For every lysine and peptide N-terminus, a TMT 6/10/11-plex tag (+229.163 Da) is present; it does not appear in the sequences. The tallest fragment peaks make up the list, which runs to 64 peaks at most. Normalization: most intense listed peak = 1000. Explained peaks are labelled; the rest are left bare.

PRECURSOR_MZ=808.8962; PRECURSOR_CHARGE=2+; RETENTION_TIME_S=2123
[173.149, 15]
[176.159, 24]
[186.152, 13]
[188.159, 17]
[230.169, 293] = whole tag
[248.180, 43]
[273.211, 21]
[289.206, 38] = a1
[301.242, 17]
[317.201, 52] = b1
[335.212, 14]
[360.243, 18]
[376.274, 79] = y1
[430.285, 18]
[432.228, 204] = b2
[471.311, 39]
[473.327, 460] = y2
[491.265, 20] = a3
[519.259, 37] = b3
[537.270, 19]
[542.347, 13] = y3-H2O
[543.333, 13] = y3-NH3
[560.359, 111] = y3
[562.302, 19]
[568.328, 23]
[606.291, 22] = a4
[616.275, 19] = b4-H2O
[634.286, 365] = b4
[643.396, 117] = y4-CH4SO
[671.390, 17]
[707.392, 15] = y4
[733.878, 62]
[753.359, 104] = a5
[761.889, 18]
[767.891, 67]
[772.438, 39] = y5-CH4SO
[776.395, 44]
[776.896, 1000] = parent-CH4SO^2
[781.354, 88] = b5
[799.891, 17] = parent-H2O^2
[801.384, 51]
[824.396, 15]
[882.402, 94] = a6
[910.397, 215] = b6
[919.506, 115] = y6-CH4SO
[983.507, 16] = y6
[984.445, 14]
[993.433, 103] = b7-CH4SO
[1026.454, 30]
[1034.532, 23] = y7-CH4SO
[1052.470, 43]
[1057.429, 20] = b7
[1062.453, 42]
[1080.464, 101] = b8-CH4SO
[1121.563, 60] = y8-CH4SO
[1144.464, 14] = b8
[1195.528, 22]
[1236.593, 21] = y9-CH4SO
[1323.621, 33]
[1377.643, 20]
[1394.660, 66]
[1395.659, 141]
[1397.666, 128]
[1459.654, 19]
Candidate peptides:
  SDSDFEM(ox)SPK (confidence 0.99)
Modifications: oxidation on M7; Formula: C63[13C]8H111N13[15N]2O25S; Error: -1.7 ppm; Intensity explained: 77%; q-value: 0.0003

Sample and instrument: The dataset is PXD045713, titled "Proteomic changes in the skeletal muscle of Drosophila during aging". Sample organism: Drosophila melanogaster. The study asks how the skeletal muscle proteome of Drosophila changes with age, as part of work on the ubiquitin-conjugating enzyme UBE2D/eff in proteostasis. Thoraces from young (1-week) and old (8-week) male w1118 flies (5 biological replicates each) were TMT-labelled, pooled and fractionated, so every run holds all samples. Cleaved with trypsin. Precursors were fragmented using HCD; instrument: Orbitrap Fusion.